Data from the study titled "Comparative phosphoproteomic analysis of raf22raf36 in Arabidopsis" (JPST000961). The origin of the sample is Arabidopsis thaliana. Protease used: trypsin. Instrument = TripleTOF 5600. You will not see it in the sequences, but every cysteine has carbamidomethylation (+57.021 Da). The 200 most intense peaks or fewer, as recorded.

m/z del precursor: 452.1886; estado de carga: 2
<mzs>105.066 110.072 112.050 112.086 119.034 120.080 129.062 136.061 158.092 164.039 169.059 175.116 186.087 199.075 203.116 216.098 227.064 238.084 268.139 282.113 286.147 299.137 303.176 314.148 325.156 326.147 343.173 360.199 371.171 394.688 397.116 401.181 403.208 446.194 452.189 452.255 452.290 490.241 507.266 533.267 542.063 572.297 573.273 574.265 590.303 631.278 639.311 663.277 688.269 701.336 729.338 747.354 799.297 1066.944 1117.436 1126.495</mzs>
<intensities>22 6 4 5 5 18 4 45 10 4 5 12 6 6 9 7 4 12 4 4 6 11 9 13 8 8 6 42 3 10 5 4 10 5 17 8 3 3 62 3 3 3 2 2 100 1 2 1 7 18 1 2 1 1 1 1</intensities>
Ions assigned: y1 +R 175.116, y2 +Q 303.176, y3 +G 360.199, y4 +F 507.266, y5 +T(ph) 688.269, b2 +SQ 216.098, b3 +T(ph) 397.116, y1-NH3 158.092, y2-NH3 286.147, y3-NH3 343.173, y4-NH3 490.241, y5-H3PO4 590.303, y6-NH3 799.297, b2-NH3 199.075, b3-H3PO4 299.137, b4-H3PO4 446.194, b6-H3PO4 631.278, prec-H3PO4²⁺ 403.208, prec²⁺ 452.189, int. GQ 186.087, Imm-R-NH3 112.086, Imm-F 120.080
ID: SQT(ph)FGQR
Match confidence: 0.99
Other candidates: -
Formula: C34H55N12O15P
Theoretical neutral mass: 902.3647 Da
Share of listed intensity explained: 61%
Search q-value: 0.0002
Precursor neutral mass: 902.363 Da
Order not fixed by the main ion series: S1-Q2